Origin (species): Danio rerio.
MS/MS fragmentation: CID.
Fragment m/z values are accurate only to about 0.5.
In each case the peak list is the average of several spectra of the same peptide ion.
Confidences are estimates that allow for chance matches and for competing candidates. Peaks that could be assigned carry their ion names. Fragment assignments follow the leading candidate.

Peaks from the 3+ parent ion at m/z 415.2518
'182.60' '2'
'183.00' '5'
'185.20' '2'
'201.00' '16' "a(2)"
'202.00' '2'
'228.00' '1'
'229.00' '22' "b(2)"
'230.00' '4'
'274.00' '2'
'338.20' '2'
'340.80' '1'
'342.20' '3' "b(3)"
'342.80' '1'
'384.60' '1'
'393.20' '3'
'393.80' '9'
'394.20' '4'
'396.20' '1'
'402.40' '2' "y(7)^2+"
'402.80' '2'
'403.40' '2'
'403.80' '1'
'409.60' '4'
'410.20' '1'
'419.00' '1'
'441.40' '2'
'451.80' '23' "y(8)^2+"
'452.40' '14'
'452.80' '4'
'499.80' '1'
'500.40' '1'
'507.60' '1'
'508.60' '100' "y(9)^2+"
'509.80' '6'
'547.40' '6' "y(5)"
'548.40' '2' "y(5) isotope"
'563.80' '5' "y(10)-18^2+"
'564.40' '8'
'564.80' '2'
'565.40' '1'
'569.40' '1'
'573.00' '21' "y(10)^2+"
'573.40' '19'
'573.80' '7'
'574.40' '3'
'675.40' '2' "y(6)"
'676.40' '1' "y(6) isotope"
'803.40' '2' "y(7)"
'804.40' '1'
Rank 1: VEIVQKPFGVK
Certainty: secure
Could also be: none found
Modified residues: none | Monoisotopic mass: 1242.7336 Da | Explained intensity: 63%